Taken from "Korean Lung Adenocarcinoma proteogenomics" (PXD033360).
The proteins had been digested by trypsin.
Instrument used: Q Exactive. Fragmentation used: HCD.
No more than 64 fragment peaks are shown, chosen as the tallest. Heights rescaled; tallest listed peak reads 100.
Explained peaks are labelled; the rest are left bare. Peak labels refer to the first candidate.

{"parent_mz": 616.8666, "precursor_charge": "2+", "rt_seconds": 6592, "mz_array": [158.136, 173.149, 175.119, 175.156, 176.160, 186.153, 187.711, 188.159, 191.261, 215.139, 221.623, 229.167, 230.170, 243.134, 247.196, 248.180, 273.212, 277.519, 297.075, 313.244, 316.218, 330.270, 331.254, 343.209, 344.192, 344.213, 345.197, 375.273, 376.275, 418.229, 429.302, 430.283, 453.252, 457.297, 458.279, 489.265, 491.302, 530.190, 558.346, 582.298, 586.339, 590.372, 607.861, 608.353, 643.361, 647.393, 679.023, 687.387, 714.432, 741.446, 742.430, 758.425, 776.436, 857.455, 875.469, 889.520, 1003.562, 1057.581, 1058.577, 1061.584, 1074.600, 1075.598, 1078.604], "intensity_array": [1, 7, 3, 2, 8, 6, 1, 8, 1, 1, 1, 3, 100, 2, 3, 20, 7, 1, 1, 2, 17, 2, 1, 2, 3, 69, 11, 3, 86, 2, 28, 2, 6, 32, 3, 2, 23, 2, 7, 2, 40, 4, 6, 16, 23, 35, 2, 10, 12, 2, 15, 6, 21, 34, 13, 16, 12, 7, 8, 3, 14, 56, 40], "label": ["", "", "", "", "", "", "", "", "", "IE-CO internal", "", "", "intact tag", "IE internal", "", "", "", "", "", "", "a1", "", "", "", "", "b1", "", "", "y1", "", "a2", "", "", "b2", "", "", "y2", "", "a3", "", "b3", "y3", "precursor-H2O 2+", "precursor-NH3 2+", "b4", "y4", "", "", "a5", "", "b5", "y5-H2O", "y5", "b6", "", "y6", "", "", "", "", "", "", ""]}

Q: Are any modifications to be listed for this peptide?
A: Yes, report a TMT 6/10/11-plex tag on the N-terminus and a TMT 6/10/11-plex tag on K7.

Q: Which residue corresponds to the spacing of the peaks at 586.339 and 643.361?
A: Measured gap 57.022 versus residue mass 57.021: a match to glycine (G).

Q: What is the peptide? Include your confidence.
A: (tmt)-NIEGVDK(tmt)
Est. probability: 0.99

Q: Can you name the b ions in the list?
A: b1, b2, b3, b4, b5 and b6.

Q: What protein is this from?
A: Protein phosphatase 1 regulatory subunit 7 (PPP1R7, Q15435), residues 156 to 162.